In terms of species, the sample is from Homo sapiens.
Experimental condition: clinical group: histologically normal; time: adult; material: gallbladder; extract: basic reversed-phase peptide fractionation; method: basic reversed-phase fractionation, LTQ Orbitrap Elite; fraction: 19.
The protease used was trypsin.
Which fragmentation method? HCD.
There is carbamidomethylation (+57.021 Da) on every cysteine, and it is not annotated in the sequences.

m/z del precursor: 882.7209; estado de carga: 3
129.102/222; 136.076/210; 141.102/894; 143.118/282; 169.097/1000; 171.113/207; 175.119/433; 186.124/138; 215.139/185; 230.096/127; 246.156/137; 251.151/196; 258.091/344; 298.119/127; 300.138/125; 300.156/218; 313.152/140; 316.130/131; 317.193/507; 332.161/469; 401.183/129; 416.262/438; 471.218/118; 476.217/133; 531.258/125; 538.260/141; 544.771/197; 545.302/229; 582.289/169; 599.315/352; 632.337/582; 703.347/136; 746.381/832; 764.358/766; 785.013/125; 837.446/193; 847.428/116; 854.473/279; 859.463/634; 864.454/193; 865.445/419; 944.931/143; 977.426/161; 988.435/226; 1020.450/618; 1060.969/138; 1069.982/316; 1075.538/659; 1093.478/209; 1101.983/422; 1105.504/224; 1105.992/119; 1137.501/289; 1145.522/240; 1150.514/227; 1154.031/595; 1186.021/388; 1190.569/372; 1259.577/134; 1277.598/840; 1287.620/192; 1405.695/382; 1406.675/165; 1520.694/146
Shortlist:
- GSMPAYSGNNM[Oxidation]DKSDSELNSEVAAR (confidence 0.99)
Chemical formula: C105H168N32O44S2 | Mass error: +2.8 ppm | Protein: Plasma membrane ascorbate-dependent reductase CYBRD1 (CYBRD1, Q53TN4) | Position in protein: 247-271 | Measured neutral mass: 2645.141 Da | Order taken from the database: G1-M3, S7-D12, S16-E17
What each peak is: 175.119: y1+, 246.156: y2+, 317.193: y3+, 416.262: y4+, 545.302: y5+, 632.337: y6+, 746.381: y7+, 859.463: y8+, 1075.538: y10+, 1190.569: y11+, 1277.598: y12+, 1405.695: y13+, 703.347: y13++, 1020.450: y19++, 1101.983: y20++, 1137.501: y21++, 1186.021: y22++, 1259.577: y12-H2O+, 1069.982: y20-CH4SO++, 1093.478: y20-NH3++, 1105.504: y21-CH4SO++, 1154.031: y22-CH4SO++, 258.091: b3-H2O+, 141.102: int(PA-CO), 143.118: int(VA-CO), 169.097: int(PA), 171.113: int(VA), 300.138: int(MPA), 300.156: int(EVA), 316.130: int(SMP), 332.161: int(PAY), 476.217: int(PAYSG), 136.076: Imm-Y